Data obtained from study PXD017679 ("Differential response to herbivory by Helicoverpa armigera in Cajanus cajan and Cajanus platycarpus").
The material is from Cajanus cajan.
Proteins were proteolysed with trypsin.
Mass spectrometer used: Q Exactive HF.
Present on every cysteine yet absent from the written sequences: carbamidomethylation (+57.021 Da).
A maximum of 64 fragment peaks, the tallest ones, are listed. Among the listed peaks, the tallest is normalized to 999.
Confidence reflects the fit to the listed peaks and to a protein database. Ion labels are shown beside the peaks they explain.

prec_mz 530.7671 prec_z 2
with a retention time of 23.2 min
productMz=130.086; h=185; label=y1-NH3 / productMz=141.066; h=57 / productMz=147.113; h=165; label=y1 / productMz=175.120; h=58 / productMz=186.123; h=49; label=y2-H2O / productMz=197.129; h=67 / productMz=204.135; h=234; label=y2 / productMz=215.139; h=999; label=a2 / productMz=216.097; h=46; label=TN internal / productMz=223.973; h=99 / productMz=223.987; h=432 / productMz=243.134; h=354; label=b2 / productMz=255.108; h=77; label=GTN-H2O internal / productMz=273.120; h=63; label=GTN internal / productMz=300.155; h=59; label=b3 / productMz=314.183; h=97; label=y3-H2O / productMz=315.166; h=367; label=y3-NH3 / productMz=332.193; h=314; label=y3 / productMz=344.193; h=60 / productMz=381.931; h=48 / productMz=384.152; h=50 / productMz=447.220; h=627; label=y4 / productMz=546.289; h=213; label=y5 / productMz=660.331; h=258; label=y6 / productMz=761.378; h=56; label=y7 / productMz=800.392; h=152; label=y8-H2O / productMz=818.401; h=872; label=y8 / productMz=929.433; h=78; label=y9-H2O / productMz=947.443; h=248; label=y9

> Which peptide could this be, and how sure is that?
LEGTNVDQGK, probability 0.99